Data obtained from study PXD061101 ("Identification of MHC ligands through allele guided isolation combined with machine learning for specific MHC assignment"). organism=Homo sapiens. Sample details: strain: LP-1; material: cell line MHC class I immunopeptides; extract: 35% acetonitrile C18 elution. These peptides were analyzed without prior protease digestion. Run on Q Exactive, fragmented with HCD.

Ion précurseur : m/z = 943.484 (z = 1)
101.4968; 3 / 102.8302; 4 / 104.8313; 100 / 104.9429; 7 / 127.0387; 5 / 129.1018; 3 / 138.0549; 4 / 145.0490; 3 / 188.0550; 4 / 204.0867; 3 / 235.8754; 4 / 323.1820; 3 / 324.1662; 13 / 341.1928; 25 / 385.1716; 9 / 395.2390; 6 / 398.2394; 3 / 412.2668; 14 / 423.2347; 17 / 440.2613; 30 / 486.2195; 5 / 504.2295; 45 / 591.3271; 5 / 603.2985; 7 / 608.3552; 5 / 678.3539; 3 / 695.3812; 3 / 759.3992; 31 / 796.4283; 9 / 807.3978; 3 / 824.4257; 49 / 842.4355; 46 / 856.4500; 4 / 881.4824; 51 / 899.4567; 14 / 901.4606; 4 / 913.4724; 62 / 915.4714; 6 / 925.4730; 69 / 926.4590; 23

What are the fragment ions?
b(3) = 341.1928, int(PASE) = 385.1716, a(4) = 412.2668, b(4)-17 = 423.2347, b(4) = 440.2613, y(5)-18 = 486.2195, y(5) = 504.2295, b(6)-17 = 591.3271, y(6) = 603.2985, b(6) = 608.3552, b(7)-17 = 678.3539, b(7) = 695.3812, y(7) = 759.3992, a(8) = 796.4283, b(8)-17 = 807.3978, b(8) = 824.4257, y(8) = 856.4500, precursor-18 = 925.4730, precursor-17 = 926.4590

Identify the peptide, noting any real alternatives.
* SPRVPASET (confidence 99%)

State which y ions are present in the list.
y5, y6, y7 and y8.

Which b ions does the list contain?
b3, b4, b6, b7 and b8.

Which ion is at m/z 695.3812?
At m/z 695.3812 the ion is b(7), which denotes the first 7 residues (SPRVPAS), charge 1+.

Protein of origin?
Steroid receptor RNA activator 1 (SRA1, Q9HD15), residues 48 to 56.